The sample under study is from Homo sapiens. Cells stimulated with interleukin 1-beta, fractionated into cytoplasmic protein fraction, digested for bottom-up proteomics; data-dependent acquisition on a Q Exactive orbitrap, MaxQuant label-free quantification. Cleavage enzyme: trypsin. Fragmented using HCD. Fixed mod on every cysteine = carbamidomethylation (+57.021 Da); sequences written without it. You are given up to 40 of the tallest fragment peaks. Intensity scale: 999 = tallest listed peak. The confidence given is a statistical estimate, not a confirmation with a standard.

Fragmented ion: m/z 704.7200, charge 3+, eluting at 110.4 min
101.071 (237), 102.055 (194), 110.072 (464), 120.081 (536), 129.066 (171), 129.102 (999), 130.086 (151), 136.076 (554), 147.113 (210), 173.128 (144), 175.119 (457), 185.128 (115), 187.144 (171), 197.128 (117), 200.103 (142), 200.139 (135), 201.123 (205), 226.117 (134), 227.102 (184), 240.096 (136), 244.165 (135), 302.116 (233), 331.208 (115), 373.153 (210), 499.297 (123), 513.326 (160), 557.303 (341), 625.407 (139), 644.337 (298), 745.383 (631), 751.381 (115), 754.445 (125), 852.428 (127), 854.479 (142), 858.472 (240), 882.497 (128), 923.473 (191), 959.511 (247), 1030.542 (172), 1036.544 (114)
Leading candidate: KLQAALEQAQATLTSPEVGR isolated at M+1 (confidence 90%)
Modifications: none
Calculated monoisotopic mass: 2110.1382 Da
Backbone bonds with an ion: 11 of 19
Protein match: Nesprin-1 (SYNE1, Q8NF91)
Location: 5643-5662
Species: Homo sapiens
Order taken from the database: K1-L6, A9-Q10, P16-E17, V18-G19
Peak identities: 745.383 is y7; 175.119 is y1; 557.303 is y5; 644.337 is y6; 959.511 is y9; 858.472 is y8; 101.071 is imm. Q; 102.055 is imm. E; 1030.542 is y10; 625.407 is b6; 882.497 is b8; 754.445 is b7; 331.208 is y3